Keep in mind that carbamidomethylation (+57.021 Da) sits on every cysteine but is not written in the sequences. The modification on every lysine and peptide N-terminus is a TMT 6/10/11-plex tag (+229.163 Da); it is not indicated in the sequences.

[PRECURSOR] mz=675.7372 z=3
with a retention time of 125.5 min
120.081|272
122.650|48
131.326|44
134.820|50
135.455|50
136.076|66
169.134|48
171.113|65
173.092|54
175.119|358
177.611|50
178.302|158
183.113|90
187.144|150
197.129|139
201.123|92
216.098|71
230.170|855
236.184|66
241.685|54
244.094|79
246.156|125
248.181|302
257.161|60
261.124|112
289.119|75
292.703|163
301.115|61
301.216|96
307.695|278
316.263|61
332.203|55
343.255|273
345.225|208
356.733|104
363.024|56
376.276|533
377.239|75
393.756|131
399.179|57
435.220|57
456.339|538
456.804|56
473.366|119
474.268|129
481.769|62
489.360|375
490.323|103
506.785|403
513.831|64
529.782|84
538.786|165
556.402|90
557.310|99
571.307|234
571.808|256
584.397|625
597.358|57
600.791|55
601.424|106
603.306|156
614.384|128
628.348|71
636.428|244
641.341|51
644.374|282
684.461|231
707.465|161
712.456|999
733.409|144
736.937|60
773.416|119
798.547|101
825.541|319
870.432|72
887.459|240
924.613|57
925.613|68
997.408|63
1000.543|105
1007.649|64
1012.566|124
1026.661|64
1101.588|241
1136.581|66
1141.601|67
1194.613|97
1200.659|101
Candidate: ILQQLVTLNEGIEAVR
Certainty: 99%
Alternatives: nothing close
Modified residues: only the fixed ones; Chemical formula: C87[13C]4H158N23[15N]O27; Theoretical neutral mass: 2024.1833 Da; Precursor mass error: +3.2 ppm; Explained intensity: 43%; Bond coverage: 13 of 15; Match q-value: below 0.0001; Protein match: Leucine rich adaptor protein 1 (Lurap1, Q9D6I9); Position in protein: 76-91; Protein's organism: Mus musculus
Peak annotations:
712.456: b_4
230.170: whole tag
584.397: b_3
456.339: b_2
175.119: y_1
825.541: b_5
644.374: y_6
343.255: b_1
1101.588: y_10
887.459: y_8
684.461: a_4
345.225: y_3
474.268: y_4
773.416: y_7
1000.543: y_9
1200.659: y_11
556.402: a_3
870.432: y_8-NH3
1007.649: b_7-H2O
301.115: int NEG
257.161: y_2-NH3
924.613: b_6

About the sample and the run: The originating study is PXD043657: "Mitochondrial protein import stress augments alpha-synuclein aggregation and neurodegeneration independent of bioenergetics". Sample: Mus musculus. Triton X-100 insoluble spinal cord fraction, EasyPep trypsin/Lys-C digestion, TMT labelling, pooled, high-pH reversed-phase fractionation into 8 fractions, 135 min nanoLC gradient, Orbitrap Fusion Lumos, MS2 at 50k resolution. Enzyme: trypsin. Mass spectrometer used: Orbitrap Fusion Lumos.